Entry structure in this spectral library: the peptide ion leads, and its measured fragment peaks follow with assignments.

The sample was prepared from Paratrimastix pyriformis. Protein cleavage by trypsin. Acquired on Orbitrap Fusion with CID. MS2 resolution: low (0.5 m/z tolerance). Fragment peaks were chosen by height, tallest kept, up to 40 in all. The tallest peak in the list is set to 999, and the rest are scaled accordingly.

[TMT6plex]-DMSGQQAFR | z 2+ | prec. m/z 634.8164
230.21 110
273.20 107
305.25 127 y2-NH3
345.26 524 b1
376.25 134 y3-NH3
429.95 77
438.72 195
448.26 78 a2
463.71 101
474.21 129
476.21 278 b2
521.24 84 y4
561.38 136
563.22 312 b3
599.34 78
602.41 269 b4-H2O
603.21 105
613.75 130
616.88 129
620.13 329 b4
626.01 999 p-H2O++
652.24 109
706.30 213 y6
708.40 83
748.37 336 b5
788.54 78
793.60 507 y7
828.52 80
876.43 346 b6
924.55 861 y8
926.51 92
947.49 623 b7
1039.68 227
1066.57 95 a8
1094.65 394 b8
1110.56 561
1111.55 692
1112.52 189
1113.53 155
1114.56 211
Estimated confidence: 99%

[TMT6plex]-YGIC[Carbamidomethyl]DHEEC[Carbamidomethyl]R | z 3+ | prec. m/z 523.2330
230.24 69
248.10 73
335.14 196 y2
343.05 81
365.58 242 y5++
450.19 71 b2
459.39 82
464.21 203 y3
465.51 103
474.33 343
482.04 111
488.31 275 b6++
491.16 80
492.82 277
493.55 82
495.63 77
496.67 72
501.83 999
503.08 180
505.16 144
507.08 380
508.04 127
510.67 302
511.77 67
514.32 504
515.86 100
517.10 595 p-H2O+++
518.25 80
548.38 131
552.66 88 b7++
563.21 107 b3
572.40 79
593.17 270 y4
617.37 300 b8++
656.32 103
688.48 95 b9-H2O++
707.15 117
730.22 68 y5
838.36 194 b5
873.59 78
Estimated confidence: 99%

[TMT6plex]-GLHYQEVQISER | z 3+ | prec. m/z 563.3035
255.27 79
269.28 190 b3++
292.21 80
350.72 205 b4++
359.36 97
391.15 208 y3
400.53 250
414.84 591 b5++
465.26 66
470.50 104
479.26 999 b6++
480.29 63
485.76 122 y8-H2O++
504.29 249 y4
509.19 105
514.71 172
516.01 55
528.84 518 b7++
531.25 255
537.29 880 b3
538.37 61 b3 iso1
546.05 67
547.26 89
550.29 54
551.64 89
554.28 148
557.54 445 p-H2O+++
592.79 267 b8++
615.17 64
632.34 524 y5
633.40 70 y5 iso1
649.40 106 b9++
683.94 79 b10-H2O++
700.32 254 b4
731.45 492 y6
748.48 76 b11-H2O++
860.43 479 y7
861.64 88
971.64 95
988.47 208 y8
Estimated confidence: 99%